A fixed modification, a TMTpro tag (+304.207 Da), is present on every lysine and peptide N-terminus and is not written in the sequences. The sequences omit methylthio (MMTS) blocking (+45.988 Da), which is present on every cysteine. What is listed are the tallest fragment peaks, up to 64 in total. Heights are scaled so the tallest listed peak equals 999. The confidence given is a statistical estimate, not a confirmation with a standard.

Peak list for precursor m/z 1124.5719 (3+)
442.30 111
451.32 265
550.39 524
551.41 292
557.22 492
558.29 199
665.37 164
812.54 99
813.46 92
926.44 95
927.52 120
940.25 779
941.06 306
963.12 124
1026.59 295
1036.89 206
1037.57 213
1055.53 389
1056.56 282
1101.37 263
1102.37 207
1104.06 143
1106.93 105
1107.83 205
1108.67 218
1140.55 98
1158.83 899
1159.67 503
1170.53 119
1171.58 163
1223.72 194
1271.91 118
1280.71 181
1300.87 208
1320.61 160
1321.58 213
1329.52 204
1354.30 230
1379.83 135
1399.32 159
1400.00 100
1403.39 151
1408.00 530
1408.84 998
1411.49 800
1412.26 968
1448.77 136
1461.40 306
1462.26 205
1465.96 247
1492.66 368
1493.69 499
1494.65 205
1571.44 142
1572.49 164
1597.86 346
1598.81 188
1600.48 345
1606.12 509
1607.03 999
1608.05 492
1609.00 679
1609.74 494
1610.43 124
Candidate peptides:
1) HDGTGGQSIYGDKFEDEN(deam)FDVK [0.50]
Precursor neutral mass: 3370.694 Da
Fragment annotation: {"451.32": "y1", "550.39": "y2", "665.37": "y3", "812.54": "y4", "927.52": "y5", "1056.56": "y6", "1171.58": "y7", "1300.87": "y17^2", "1329.52": "y18^2", "1379.83": "y19^2", "1408.00": "y20^2", "1465.96": "y21^2", "442.30": "b1", "557.22": "b2", "1320.61": "b10", "1492.66": "b12", "963.12": "b13^2", "1036.89": "b14^2", "1101.37": "b15^2", "1158.83": "b16^2", "1280.71": "b18^2", "1354.30": "b19^2", "1411.49": "b20^2", "1461.40": "b21^2", "1399.32": "y20-H2O^2", "1140.55": "b9-NH3", "1026.59": "y12^2 or b8-H2O", "558.29": "b2 13C"}

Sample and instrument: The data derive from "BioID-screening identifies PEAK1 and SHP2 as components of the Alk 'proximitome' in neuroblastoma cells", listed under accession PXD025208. Source organism: Homo sapiens. Sample details: strain: neuroblastoma cell line expressing inducible ALK-BirA*; material: cells; extract: streptavidin pull-down of biotinylated proteins. Protease: trypsin. Fragmentation by CID; spectra measured on Orbitrap Fusion Lumos. Fragments were measured at unit resolution, so match them within 0.5 m/z.